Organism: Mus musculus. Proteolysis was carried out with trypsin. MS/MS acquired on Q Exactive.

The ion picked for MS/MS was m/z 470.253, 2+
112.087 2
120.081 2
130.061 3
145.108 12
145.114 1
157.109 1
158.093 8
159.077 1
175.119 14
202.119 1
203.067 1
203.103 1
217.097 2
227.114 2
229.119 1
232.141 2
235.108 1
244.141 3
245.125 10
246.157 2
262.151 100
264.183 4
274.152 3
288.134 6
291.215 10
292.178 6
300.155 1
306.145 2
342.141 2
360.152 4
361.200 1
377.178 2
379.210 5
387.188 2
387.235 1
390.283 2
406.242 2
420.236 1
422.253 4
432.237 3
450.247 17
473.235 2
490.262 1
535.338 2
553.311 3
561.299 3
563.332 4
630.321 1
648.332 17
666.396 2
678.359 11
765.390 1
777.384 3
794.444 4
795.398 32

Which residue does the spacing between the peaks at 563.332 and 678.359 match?
The residue matching the gap of 115.027 is aspartate (D), residue mass 115.027.

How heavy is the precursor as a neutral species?
The expression (m/z − 1.00728) × 2 evaluates to 938.491 Da.

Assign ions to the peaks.
y1 +R	175.12
y2 +S	262.15
y3 +D	377.18
y4 +L	490.26
y5 +A	561.30
y6 +S	648.33
b1 +(itraq4)-F	292.18
b2 +S	379.21
b3 +A	450.25
b4 +L	563.33
b5 +D	678.36
b6 +S	765.39
y1-H2O	157.11
y1-NH3	158.09
y2-H2O	244.14
y2-NH3	245.13
y3-NH3	360.15
y4-NH3	473.24
y6-H2O	630.32
b2-H2O	361.20
b3-H2O	432.24
a1	264.18
a3	422.25
a4	535.34
internal-SA	159.08
internal-DS	203.07
internal-LD	229.12
internal-ALD	300.16
internal-SALD	387.19
immonium R-NH3	112.09
immonium F	120.08
whole tag	145.11

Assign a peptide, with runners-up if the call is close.
(itraq4)-FSALDSR (confidence 99%)

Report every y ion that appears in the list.
y1, y2, y3, y4, y5 and y6.